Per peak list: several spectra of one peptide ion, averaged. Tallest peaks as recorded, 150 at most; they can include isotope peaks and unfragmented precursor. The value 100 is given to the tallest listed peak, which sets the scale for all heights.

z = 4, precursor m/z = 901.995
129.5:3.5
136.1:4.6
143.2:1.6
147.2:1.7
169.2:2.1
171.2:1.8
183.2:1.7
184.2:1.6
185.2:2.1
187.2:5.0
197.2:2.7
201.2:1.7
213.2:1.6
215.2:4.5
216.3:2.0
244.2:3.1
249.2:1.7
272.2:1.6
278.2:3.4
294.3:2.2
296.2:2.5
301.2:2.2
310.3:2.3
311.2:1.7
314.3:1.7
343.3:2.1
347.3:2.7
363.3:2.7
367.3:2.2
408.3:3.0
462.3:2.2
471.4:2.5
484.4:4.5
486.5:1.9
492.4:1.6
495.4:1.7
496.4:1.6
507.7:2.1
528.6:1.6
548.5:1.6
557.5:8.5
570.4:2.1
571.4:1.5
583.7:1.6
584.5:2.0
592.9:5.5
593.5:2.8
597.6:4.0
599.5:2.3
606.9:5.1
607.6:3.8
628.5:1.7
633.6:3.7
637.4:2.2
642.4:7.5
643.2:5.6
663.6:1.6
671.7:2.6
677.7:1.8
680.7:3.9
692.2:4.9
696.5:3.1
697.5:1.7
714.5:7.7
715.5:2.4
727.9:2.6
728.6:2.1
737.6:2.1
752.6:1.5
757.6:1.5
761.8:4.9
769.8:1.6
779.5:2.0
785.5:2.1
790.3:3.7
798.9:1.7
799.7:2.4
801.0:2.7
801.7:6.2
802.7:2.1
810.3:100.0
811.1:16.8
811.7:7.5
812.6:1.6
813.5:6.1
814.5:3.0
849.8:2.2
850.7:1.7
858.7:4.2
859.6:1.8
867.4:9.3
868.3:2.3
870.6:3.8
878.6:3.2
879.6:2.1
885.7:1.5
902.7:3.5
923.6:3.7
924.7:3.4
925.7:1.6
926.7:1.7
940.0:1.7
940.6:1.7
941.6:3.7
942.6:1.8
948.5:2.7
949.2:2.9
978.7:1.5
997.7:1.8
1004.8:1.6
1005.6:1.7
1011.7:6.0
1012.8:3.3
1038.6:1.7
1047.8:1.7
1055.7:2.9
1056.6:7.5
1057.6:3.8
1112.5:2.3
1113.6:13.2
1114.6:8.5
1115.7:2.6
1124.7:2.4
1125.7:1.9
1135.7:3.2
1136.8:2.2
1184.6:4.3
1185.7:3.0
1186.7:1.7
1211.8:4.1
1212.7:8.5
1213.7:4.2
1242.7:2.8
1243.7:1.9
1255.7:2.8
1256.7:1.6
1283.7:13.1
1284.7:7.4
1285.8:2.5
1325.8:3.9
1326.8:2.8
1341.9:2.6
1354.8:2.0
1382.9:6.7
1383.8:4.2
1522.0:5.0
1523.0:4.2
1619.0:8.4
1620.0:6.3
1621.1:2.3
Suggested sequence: VRTELDVGADGVAVITIYNPPVNSLSIDVLHSLK [confident]
Modifications: none | Formula: C161H266N42O51 | Calculated mass: 3603.9512 Da | Cleavages seen: 21 of 33
Fragment ions:
- 347.3: y3
- 484.4: y4
- 696.5: y6
- 1011.7: y9
- 1124.7: y10
- 1211.8: y11
- 1325.8: y12
- 1522.0: y14
- 1619.0: y15
- 810.3: y15^2+
- 867.4: y16^2+
- 1055.7: y19^2+
- 599.5: b5
- 714.5: b6
- 813.5: b7
- 870.6: b8
- 941.6: b9
- 1056.6: b10
- 1113.6: b11
- 557.5: b11^2+
- 1212.7: b12
- 1283.7: b13
- 1382.9: b14
- 923.6: b9-H2O
- 136.1: Imm-Y
- 697.5: y6 isotope
- 715.5: b6 isotope
- 814.5: b7 isotope
- 942.6: b9 isotope
- 1012.8: y9 isotope
- 1057.6: b10 isotope
- 1114.6: b11 isotope
- 1125.7: y10 isotope
- 1213.7: b12 isotope
- 1284.7: b13 isotope
- 1326.8: y12 isotope
- 1383.8: b14 isotope
- 1523.0: y14 isotope
- 1620.0: y15 isotope

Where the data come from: Organism: Zea mays. Fragmentation: HCD. Fragments were measured at unit resolution, so match them within 0.5 m/z.